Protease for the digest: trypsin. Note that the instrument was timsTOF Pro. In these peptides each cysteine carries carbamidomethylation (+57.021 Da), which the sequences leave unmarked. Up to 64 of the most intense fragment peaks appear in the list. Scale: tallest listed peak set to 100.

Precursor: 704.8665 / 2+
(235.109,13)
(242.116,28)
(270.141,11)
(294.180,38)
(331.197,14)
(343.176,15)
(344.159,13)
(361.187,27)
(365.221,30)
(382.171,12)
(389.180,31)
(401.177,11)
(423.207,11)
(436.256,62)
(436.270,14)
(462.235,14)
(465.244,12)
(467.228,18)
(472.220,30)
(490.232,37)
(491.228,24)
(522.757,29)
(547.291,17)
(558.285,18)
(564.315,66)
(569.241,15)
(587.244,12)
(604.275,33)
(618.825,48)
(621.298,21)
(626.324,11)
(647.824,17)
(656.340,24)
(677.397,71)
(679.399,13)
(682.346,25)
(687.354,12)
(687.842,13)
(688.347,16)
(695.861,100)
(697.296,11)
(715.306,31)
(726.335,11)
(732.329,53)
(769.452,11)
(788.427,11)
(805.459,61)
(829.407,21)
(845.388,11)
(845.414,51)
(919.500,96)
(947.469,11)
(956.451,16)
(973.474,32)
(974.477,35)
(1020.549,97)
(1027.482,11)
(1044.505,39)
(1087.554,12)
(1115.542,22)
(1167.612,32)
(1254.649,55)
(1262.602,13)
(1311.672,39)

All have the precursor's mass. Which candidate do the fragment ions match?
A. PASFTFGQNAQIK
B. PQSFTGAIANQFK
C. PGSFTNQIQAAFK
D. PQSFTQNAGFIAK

Best fit: C

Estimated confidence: near certain, 99%
Matched peaks: 695.861 [p-H2O^2+], 1020.549 [y9], 919.500 [y8], 677.397 [y6], 564.315 [y5], 436.256 [y4], 805.459 [y7], 1254.649 [y11], 732.329 [b7], 845.414 [b8], 618.825 [y11-H2O^2+], 1311.672 [y12], 1044.505 [b10], 294.180 [y2], 490.232 [b5], 974.477 [b9 iso1], 604.275 [b6], 1167.612 [y10], 973.474 [b9], 389.180 [b4], 715.306 [b7-NH3], 472.220 [b5-H2O], 365.221 [y3], 242.116 [b3], 361.187 [a4], 491.228 [FTNQ internal], 656.340 [y12^2+], 1115.542 [b11], 547.291 [y5-NH3], 647.824 [y12-NH3^2+], 956.451 [b9-NH3], 462.235 [a5], 344.159 [TNQ internal], 1262.602 [b12], 235.109 [SF internal], 1087.554 [a11], 587.244 [b6-NH3], 1027.482 [b10-NH3], 788.427 [y7-NH3]